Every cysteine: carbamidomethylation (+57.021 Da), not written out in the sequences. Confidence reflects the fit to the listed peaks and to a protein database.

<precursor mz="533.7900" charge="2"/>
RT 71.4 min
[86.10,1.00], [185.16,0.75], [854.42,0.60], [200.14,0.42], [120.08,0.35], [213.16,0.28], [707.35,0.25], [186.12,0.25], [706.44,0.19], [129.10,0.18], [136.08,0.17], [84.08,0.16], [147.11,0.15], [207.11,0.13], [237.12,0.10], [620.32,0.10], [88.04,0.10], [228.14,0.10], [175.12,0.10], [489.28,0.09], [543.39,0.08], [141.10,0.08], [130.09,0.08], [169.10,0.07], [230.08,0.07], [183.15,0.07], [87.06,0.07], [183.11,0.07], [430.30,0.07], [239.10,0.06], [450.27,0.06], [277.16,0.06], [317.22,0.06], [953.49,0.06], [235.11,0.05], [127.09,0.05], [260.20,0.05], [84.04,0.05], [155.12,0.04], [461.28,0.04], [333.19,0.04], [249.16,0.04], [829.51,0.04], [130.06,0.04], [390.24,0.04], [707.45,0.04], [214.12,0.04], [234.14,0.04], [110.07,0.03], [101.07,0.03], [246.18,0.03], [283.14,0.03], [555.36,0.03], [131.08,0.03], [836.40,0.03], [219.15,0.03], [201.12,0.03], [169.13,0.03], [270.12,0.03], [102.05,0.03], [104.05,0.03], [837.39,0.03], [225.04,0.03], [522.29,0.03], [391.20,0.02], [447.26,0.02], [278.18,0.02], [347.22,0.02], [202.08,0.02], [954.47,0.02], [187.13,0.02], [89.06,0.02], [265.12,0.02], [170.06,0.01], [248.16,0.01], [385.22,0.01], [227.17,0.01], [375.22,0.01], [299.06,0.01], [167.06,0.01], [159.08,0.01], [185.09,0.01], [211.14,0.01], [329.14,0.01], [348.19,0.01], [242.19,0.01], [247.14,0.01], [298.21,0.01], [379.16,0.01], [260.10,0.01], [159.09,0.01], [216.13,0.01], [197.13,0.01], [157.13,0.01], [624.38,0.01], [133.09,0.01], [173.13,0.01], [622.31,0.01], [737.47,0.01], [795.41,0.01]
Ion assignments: 175.12 y1 +R; 489.28 y4 +SNI; 620.32 y5 +M; 707.35 y6 +S; 854.42 y7 +F; 953.49 y8 +V; 213.16 b2 +IV; 447.26 b4 +FS; 385.22 y3-NH3; 836.40 y7-H2O; 837.39 y7-NH3; 185.16 a2; 200.14 internal NI-CO; 202.08 internal SN; 219.15 internal VF-CO; 228.14 internal NI; 247.14 internal VF; 86.10 L/I immonium; 87.06 N immonium; 104.05 M immonium; 120.08 F immonium
Hits:
- IVFSMSNIR | 99%
Mods: none; Backbone bonds with an ion: 6 of 8; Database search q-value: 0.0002; Species: Saccharomyces cerevisiae; Neutral mass: 1065.565 Da; Stretches of unproven order: S6-I8

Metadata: The sample derives from Saccharomyces cerevisiae. The sample: strain: S288c (ATCC 204508); material: tryptic digest of whole cells with spiked-in protein digests; spike-in mixture: sample 1. Proteolysis was carried out with trypsin. Instrument: Q Exactive, HCD.